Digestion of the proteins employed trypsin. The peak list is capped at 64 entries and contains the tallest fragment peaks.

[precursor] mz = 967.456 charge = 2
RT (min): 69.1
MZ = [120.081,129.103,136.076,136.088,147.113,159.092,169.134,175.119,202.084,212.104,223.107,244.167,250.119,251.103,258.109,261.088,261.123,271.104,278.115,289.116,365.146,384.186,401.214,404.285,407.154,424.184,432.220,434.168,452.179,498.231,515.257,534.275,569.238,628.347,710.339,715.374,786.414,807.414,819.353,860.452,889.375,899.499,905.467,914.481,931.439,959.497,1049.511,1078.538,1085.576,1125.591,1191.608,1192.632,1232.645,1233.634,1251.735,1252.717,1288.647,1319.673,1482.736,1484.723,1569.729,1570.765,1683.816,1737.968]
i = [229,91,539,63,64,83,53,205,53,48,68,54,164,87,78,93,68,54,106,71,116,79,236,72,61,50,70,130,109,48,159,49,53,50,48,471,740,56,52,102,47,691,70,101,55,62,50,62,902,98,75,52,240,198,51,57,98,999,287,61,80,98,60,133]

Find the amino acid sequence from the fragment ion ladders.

A precursor at m/z 967.456 with charge 2+ means a neutral mass of 1932.897 Da.

y ions: C-terminus first, starting mass water plus a proton (19.018):
y1 175.119: +156.101 = R
y3 401.214: +226.095 = maybe E + P; order not shown
y4 515.257: +114.043 = N
y5 628.347: +113.090 = L/I
y6 715.374: +87.027 = S
y7 786.414: +71.040 = A
y8 899.499: +113.085 = L/I
y9 1085.576: +186.077 = W
y10 1232.645: +147.069 = F
y11 1319.673: +87.028 = S
y12 1482.736: +163.063 = Y
y14 1683.816: +201.080 = maybe N + S; order not shown
From the final y ion to the full peptide (MH+): 250.09 = maybe S + Y; order not shown

b series, N-terminal end first, starting from the mass of a proton (1.007):
b2 251.103: +250.096 = maybe S + Y; order not shown
b3 365.146: +114.043 = N
b4 452.179: +87.033 = S

Sequence with mass gaps: [gap 250.096]NSYSFWLASLN[gap 226.095]R. Read L as L or I.

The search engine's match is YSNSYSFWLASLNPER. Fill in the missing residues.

YS accounts for the 250.096 gap (calc. 250.095).
PE accounts for the 226.095 gap (calc. 226.095).
Calculated mass 1932.901 Da; observed 1932.897 Da.

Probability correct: 99%
Fragment assignments: imm. F (120.081), imm. Y (136.076), imm. W (159.092), y1 (175.119), internal-SN (202.084), internal-NP (212.104), a2 (223.107), b2 (251.103), internal-SNS-H2O (271.104), internal-SNS (289.116), b3 (365.146), y3-NH3 (384.186), y3 (401.214), a4 (424.184), b4-H2O (434.168), b4 (452.179), y4-NH3 (498.231), y4 (515.257), internal-SFWL (534.275), y5 (628.347), y6 (715.374), y7 (786.414), y8 (899.499), y9 (1085.576), y10 (1232.645), y11 (1319.673), y12 (1482.736), y14 (1683.816)